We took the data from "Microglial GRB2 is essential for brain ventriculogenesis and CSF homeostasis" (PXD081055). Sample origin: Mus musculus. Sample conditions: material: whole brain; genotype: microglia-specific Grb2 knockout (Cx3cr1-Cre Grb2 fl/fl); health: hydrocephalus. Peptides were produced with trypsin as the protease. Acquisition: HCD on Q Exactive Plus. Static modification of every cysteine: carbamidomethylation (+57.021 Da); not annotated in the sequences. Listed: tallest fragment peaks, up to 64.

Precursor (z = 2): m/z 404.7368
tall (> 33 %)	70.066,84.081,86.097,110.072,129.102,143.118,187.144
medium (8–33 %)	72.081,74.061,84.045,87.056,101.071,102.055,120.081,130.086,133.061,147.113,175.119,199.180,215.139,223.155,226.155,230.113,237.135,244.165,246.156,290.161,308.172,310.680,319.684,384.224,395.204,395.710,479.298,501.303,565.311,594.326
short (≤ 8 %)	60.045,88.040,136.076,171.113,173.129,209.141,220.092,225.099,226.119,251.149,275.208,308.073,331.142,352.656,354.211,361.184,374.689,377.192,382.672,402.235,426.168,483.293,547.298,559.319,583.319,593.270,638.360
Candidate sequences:
- GLHVGTPK, 0.99
Monoisotopic mass: 807.4603 Da | Precursor mass error: -1.5 ppm | Bond coverage: 5 of 7 | Order not shown by the fragments: G1-L2, G5-T6
Peak annotations:
86.097	Imm-L/I
129.102	y1-H2O
110.072	Imm-H
70.066	Imm-P
84.081	Imm-K-NH3
143.118	a2
319.684	y6++
244.165	y2
147.113	y1
72.081	Imm-V
308.172	b3
74.061	Imm-T
501.303	y5
130.086	y1-NH3
290.161	b3-H2O
384.224	y4-H2O
226.155	y2-H2O
395.204	int. HVGT
237.135	int. HV
223.155	int. LH-CO
310.680	y6-H2O++
565.311	b6
209.141	int. HV-CO
171.113	b2
638.360	y6
483.293	y5-H2O
402.235	y4
547.298	b6-H2O
251.149	int. LH